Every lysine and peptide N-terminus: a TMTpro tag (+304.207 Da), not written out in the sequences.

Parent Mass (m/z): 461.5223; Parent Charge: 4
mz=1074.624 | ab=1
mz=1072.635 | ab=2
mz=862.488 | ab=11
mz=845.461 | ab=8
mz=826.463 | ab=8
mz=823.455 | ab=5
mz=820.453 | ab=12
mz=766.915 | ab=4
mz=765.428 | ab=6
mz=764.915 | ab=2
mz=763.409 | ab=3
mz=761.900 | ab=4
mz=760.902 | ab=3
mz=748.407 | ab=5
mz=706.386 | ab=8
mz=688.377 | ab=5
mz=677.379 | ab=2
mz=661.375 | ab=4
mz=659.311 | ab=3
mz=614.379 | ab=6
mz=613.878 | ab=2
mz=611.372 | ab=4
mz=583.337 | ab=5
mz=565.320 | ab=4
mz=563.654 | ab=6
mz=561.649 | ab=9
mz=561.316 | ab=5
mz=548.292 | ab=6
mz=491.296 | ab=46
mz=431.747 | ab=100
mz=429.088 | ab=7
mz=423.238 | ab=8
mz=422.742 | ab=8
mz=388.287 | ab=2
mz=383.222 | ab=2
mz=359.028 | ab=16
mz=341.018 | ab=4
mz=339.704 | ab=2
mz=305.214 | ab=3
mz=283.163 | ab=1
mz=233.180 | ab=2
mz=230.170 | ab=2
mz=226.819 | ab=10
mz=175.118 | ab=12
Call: EKDPSLSFRR
Confidence: 0.99
Mods: only the fixed ones | Formula: C69[13C]14H137N19[15N]4O23 | Calculated monoisotopic mass: 1842.0609 Da | Mass error: -0.4 ppm | Explained intensity: 66% | Bond coverage: 5 of 9 | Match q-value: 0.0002 | Order not fixed by the main ion series: E1-D3, S7-R9
Matched peaks:
175.12 y1
283.16 y4++
305.21 cleaved tag
339.70 y5++
383.22 y6++
422.74 y7-H2O++
423.24 y7-NH3++
431.75 y7++
491.30 b3++
548.29 y4-NH3
565.32 y4
583.34 b5++
661.38 y5-NH3
688.38 internal PSLSFR
748.41 y6-NH3
765.43 y6
826.46 b9-NH3++
845.46 y7-NH3
862.49 y7

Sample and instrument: The peptides come from proteins digested with trypsin. The instrument was Orbitrap Fusion Lumos.